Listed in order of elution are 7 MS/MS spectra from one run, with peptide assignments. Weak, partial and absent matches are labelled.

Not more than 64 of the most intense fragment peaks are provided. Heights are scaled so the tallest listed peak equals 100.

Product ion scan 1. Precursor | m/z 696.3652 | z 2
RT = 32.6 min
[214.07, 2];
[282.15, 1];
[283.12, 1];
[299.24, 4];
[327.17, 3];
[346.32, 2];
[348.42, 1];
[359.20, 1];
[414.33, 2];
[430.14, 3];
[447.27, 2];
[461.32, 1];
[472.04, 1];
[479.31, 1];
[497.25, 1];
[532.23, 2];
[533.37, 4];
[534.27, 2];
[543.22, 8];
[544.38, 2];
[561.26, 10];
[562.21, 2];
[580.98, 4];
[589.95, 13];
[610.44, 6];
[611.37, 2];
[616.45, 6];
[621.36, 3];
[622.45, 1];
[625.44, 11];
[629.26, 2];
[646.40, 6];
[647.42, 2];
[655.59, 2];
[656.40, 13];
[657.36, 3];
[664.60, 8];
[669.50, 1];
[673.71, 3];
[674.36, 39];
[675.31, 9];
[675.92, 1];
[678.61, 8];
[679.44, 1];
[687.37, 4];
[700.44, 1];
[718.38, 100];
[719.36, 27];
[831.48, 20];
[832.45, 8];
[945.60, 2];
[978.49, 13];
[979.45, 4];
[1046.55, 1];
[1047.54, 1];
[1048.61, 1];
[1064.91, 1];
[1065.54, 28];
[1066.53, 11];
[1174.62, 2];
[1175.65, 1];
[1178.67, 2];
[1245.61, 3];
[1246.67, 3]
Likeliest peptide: AAALSM(ox)IPSSTGAAK 99%
Share of listed intensity explained: 84%
Peak annotations: 447.27 y5 | 534.27 y6 | 621.36 y7 | 718.38 y8 | 831.48 y9 | 978.49 y10 | 1065.54 y11 | 1178.67 y12 | 589.95 y12^2+ | 625.44 y13^2+ | 327.17 b4 | 561.26 b6 | 674.36 b7 | 1046.55 b11 | 1174.62 b13 | 1245.61 b14 | 430.14 y5-NH3 | 580.98 y12-H2O^2+ | 616.45 y13-H2O^2+ | 543.22 b6-H2O | 656.40 b7-H2O | 299.24 a4 | 646.40 a7 | 687.37 prec-H2O^2+ | 544.38 b6-H2O iso1 | 562.21 b6 iso1 | 622.45 y7 iso1 | 675.31 b7 iso1 | 719.36 y8 iso1 | 832.45 y9 iso1 | 979.45 y10 iso1 | 1066.53 y11 iso1 | 1175.65 b13 iso1

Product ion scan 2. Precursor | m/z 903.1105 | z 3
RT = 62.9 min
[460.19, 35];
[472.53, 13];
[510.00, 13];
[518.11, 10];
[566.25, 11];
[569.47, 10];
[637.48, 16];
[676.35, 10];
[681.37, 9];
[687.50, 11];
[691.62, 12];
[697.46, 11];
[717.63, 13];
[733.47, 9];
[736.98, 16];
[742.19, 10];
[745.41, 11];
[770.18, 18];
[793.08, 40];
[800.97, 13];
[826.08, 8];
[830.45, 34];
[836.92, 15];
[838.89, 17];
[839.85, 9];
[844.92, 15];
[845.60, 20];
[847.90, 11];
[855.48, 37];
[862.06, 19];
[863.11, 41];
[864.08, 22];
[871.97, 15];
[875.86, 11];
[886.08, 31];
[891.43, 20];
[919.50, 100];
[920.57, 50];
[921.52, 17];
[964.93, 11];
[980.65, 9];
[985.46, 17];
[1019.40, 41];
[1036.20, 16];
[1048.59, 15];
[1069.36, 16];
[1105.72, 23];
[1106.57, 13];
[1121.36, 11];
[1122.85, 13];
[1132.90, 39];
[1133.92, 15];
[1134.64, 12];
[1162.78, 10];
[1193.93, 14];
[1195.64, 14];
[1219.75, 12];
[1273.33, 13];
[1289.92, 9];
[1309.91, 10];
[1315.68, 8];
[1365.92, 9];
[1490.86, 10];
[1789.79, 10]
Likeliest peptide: MVEM(ox)GEAVGVIAAQSIGEPGTQLTM(ox)R 45% or M(ox)VEMGEAVGVIAAQSIGEPGTQLTM(ox)R 45%
The doubt is over which residue is modified.
Peak annotations (top candidate): 919.50 y8 | 460.19 y8^2+ | 1048.59 y9 | 1105.72 y10 | 717.63 y13^2+ | 844.92 y16^2+ | 1019.40 b10 | 1132.90 b11 | 745.41 b15^2+ | 830.45 b17^2+ | 1193.93 b24^2+ | 793.08 b16-H2O^2+ | 920.57 y8 iso1 | 1106.57 y10 iso1 | 1133.92 b11 iso1

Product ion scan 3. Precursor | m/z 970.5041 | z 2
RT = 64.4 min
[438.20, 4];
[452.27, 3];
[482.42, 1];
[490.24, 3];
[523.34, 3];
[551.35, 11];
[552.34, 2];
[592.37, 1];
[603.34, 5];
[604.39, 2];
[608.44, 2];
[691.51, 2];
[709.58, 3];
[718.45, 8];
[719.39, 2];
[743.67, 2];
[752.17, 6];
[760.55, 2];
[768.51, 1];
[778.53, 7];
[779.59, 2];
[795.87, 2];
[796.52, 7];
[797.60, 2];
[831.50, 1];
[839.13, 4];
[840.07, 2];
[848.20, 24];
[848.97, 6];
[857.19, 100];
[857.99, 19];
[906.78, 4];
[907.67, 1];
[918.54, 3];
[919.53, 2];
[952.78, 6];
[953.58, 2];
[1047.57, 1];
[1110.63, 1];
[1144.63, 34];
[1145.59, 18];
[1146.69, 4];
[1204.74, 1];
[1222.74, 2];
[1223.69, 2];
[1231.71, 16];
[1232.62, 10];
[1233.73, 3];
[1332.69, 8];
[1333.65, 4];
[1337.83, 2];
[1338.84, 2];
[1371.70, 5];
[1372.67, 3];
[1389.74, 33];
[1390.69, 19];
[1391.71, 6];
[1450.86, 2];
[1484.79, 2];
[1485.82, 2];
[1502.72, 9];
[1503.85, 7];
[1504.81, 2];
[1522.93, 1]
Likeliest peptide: AGVPIIGTSPESIDLAEDR 99%
Share of listed intensity explained: 79%
Peak annotations: 490.24 y4 | 603.34 y5 | 718.45 y6 | 831.50 y7 | 918.54 y8 | 1144.63 y10 | 1231.71 y11 | 1332.69 y12 | 1389.74 y13 | 1502.72 y14 | 752.17 y14^2+ | 857.19 y16^2+ | 906.78 y17^2+ | 438.20 b5 | 551.35 b6 | 709.58 b8 | 796.52 b9 | 1222.74 b13 | 1450.86 b15 | 1371.70 y13-H2O | 848.20 y16-H2O^2+ | 778.53 b9-H2O | 523.34 a6 | 552.34 b6 iso1 | 604.39 y5 iso1 | 719.39 y6 iso1 | 779.59 b9-H2O iso1 | 797.60 b9 iso1 | 919.53 y8 iso1 | 1145.59 y10 iso1 | 1232.62 y11 iso1 | 1333.65 y12 iso1 | 1390.69 y13 iso1

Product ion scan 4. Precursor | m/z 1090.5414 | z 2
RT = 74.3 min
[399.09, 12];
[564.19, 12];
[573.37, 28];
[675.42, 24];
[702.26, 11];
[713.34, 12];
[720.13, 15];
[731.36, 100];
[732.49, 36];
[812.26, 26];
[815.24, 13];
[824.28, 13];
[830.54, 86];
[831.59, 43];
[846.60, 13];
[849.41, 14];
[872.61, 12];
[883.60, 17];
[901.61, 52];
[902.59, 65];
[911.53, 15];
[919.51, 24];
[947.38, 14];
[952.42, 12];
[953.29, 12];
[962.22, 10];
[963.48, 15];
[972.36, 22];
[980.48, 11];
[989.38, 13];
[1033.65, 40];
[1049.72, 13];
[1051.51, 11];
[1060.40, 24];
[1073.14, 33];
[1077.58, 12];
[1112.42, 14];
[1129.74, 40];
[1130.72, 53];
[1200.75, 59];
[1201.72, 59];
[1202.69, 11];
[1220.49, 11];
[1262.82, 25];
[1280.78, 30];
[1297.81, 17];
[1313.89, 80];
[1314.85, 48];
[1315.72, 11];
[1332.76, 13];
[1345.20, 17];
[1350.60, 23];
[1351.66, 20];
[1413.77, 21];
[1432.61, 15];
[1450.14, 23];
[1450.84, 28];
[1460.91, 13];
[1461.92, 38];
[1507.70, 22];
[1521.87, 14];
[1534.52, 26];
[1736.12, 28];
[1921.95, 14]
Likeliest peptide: SGETEDTFIADLAVGTGAGQIK 90%
Share of listed intensity explained: 47%
Peak annotations: 573.37 y6 | 731.36 y8 | 830.54 y9 | 901.61 y10 | 1129.74 y12 | 1200.75 y13 | 1313.89 y14 | 1460.91 y15 | 980.48 b9 | 1051.51 b10 | 1350.60 b13 | 883.60 y10-H2O | 702.26 b7-H2O | 849.41 b8-H2O | 963.48 b9-NH3 | 1033.65 b10-H2O | 1332.76 b13-H2O | 952.42 a9 | 732.49 y8 iso1 | 831.59 y9 iso1 | 1314.85 y14 iso1 | 1351.66 b13 iso1

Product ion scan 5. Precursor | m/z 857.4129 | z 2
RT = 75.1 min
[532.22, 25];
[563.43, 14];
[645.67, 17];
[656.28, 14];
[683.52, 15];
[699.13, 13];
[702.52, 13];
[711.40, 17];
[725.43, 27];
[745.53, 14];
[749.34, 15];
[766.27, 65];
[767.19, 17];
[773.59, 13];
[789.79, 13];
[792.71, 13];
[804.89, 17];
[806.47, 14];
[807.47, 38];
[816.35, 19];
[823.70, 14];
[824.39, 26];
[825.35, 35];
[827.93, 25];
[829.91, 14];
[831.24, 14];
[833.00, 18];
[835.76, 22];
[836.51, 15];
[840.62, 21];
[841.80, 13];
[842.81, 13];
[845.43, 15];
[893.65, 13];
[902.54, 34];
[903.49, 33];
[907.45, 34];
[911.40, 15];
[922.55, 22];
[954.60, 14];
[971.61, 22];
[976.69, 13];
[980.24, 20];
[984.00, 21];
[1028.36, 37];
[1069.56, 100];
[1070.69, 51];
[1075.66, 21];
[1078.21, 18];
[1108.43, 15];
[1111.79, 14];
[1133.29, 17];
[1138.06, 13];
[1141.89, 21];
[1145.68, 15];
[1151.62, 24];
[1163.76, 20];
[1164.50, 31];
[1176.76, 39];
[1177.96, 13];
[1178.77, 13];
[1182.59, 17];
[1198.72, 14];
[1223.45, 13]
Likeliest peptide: ALAEFLFDDEASMVR 90%
Share of listed intensity explained: 23%
Peak annotations: 563.43 y5 | 807.47 y7 | 922.55 y8 | 1069.56 y9 | 1182.59 y10 | 532.22 b5 | 907.45 b8 | 1151.62 b10 | 1070.69 y9 iso1

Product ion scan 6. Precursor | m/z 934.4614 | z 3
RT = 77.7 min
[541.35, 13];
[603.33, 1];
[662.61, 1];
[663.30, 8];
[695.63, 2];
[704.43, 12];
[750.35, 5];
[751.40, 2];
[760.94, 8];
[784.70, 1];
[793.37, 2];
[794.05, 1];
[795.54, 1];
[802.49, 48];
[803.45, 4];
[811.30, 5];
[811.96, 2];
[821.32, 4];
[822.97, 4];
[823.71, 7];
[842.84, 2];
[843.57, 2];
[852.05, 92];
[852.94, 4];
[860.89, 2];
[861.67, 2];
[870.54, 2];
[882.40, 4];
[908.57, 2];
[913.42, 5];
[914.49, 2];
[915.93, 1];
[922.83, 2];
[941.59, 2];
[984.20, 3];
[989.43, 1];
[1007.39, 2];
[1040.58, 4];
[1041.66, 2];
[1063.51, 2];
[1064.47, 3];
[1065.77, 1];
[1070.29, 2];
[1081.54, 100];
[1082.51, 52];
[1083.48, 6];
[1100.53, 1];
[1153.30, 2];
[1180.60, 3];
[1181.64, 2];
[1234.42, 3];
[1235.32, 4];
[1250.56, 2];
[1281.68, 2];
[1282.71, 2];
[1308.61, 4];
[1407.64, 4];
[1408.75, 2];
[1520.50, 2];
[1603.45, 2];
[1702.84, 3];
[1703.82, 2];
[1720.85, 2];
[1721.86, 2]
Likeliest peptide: AAEDYLGTSVTEAVITVPAYFNDAQR 99%
Share of listed intensity explained: 82%
Peak annotations: 603.33 y5 | 750.35 y6 | 913.42 y7 | 1081.54 y9 | 541.35 y9^2+ | 1180.60 y10 | 1281.68 y11 | 1070.29 y20^2+ | 663.30 b6 | 821.32 b8 | 1007.39 b10 | 1308.61 b13 | 1407.64 b14 | 704.43 b14^2+ | 760.94 b15^2+ | 1720.85 b17 | 860.89 b17^2+ | 1063.51 y9-H2O | 1064.47 y9-NH3 | 802.49 b16-H2O^2+ | 1702.84 b17-H2O | 852.05 b17-H2O^2+ | 793.37 a8 | 751.40 y6 iso1 | 914.49 y7 iso1 | 1082.51 y9 iso1 | 1181.64 y10 iso1 | 1282.71 y11 iso1 | 1408.75 b14 iso1 | 1703.82 b17-H2O iso1 | 1721.86 b17 iso1

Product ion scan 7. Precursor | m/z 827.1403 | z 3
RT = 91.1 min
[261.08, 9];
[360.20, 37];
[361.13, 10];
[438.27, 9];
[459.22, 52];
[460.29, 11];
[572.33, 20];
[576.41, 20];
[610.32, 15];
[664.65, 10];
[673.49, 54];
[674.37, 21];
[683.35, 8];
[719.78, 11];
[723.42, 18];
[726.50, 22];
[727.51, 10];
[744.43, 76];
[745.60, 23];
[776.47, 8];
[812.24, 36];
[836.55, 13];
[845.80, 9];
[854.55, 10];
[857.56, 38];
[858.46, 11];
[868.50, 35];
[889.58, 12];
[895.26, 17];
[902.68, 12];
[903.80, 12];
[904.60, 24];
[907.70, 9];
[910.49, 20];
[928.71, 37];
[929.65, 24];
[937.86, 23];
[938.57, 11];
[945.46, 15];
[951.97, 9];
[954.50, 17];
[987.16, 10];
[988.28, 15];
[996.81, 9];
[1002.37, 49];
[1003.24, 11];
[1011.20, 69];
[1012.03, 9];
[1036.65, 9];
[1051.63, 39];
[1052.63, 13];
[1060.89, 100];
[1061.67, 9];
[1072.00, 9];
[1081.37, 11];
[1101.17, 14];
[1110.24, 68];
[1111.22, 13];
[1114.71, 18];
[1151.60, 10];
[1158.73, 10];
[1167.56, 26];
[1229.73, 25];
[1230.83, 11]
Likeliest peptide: TAKPLVIIAEDVDGEALATLVVNK 99%
Share of listed intensity explained: 71%
Peak annotations: 261.08 y2 | 360.20 y3 | 459.22 y4 | 572.33 y5 | 673.49 y6 | 744.43 y7 | 857.56 y8 | 928.71 y9 | 1114.71 y11 | 1229.73 y12 | 610.32 b6 | 723.42 b7 | 836.55 b8 | 907.70 b9 | 1036.65 b10 | 1151.60 b11 | 576.41 b11^2+ | 683.35 b13^2+ | 776.47 b15^2+ | 812.24 b16^2+ | 868.50 b17^2+ | 954.50 b19^2+ | 1011.20 b20^2+ | 1060.89 b21^2+ | 1110.24 b22^2+ | 889.58 b9-H2O | 945.46 b19-H2O^2+ | 1051.63 b21-H2O^2+ | 1101.17 b22-H2O^2+ | 361.13 y3 iso1 | 460.29 y4 iso1 | 674.37 y6 iso1 | 745.60 y7 iso1 | 858.46 y8 iso1 | 929.65 y9 iso1 | 1230.83 y12 iso1

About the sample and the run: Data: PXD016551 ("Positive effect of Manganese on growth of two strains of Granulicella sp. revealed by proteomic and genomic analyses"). The sample was prepared from Granulicella sp. Sample details: strain: WH15; genome: CP042596; material: cells (cytosolic protein extract); time: day 4 of growth; medium: PSYL5 medium. Proteolysis: trypsin. Measured on LTQ Orbitrap Velos (CID). Fragment masses are of low resolution, good to about 0.5 m/z.